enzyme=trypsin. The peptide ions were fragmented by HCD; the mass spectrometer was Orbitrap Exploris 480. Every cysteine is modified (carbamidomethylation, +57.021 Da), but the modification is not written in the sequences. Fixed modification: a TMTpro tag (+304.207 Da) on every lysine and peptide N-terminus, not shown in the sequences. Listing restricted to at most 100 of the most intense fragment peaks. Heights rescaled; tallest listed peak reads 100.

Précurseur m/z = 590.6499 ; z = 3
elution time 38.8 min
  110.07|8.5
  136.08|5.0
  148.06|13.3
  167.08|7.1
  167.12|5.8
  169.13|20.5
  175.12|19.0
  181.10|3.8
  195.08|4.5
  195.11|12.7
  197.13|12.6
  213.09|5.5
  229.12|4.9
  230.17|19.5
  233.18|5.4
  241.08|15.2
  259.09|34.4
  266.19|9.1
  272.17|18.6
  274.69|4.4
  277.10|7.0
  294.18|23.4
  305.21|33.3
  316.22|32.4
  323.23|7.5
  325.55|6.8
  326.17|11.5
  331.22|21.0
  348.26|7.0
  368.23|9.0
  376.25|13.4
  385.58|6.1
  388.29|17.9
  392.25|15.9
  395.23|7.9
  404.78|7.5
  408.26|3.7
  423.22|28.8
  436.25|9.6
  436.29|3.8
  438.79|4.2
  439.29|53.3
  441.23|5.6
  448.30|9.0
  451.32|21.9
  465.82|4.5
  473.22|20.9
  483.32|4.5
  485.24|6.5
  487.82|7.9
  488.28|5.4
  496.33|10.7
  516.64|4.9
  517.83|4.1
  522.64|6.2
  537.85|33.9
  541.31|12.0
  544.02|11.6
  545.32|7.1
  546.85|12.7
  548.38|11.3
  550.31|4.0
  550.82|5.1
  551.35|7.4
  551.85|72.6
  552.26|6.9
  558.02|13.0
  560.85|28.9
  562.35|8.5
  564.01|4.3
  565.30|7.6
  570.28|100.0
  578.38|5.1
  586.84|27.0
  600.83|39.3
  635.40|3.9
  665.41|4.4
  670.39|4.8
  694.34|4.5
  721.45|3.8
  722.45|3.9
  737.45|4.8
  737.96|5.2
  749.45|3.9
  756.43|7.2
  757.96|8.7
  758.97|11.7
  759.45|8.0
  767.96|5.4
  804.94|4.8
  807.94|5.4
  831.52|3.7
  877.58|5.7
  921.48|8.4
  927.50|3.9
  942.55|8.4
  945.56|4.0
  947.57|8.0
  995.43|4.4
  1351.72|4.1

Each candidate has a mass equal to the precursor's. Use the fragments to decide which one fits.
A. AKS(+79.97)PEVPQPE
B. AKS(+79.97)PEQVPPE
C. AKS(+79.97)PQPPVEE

AKS(+79.97)PQPPVEE (C). Series b and y, matched ions: 4 for A, 5 for B and 8 for C.

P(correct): 0.99
Explained peaks:
y1 148.06
y2-H2O 259.09
y2 277.10
internal PPV 294.18
intact tag 305.21
internal PVE 326.17
a1 348.26
b1 376.25
b2²⁺ 404.78
internal PPVE 423.22
b3-H3PO4²⁺ 439.29
y4 473.22
b4-H3PO4²⁺ 487.82
b3²⁺ 488.28
b5-H3PO4²⁺ 551.85
y5-H2O 552.26
y5 570.28
b5²⁺ 600.83
b3-H3PO4 877.58